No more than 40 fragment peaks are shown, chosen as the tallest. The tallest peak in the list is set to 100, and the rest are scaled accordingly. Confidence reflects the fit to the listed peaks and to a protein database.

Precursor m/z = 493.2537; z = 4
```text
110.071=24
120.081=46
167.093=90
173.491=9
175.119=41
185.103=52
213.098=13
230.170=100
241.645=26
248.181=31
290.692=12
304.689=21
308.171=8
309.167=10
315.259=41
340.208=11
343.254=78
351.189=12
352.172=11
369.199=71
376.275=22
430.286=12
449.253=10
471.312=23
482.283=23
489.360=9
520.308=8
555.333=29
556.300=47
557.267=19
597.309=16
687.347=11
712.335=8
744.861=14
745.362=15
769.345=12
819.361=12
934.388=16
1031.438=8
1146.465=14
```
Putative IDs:
1) [TMT6plex]-IPDGERVDFDDIH[Carbamidomethyl]R (prob. 90%)
Precursor mass error: +0.0 ppm; Bond coverage: 9 of 13; Protein match: Troponin T, cardiac muscle (Tnnt2, H8WGD3); Observed mass: 1968.986 Da; Residues the ladder does not order: P2-D3, G4-R6, V7-D8
Peak labels:
- 230.170: tag ion
- 343.254: b_1
- 369.199: y_2
- 185.103: y_2^2+
- 556.300: b_8^2+
- 120.081: imm. F
- 315.259: a_1
- 175.119: y_1
- 555.333: b_3
- 241.645: y_3^2+
- 110.071: imm. H
- 482.283: y_3
- 597.309: y_4
- 745.362: b_11^2+ isotope
- 744.861: b_11^2+
- 351.189: y_2-18
- 687.347: b_10^2+
- 352.172: y_2-17
- 449.253: b_6^2+
- 308.171: internal-IH[Carbamidomethyl]
- 712.335: y_5

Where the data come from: Species of origin: Sus scrofa domesticus. Myocardial proteins were digested with trypsin on 30K filters and labelled with TMT10plex. Peptides were separated on a 50 cm C18 nano-column with a 300 min gradient and analysed on an Orbitrap Fusion by DDA with HCD fragmentation. Sample details: strain: Large White; material: myocardial tissue. The peptides come from proteins digested with trypsin. Spectra from Orbitrap Fusion, fragmentation method HCD.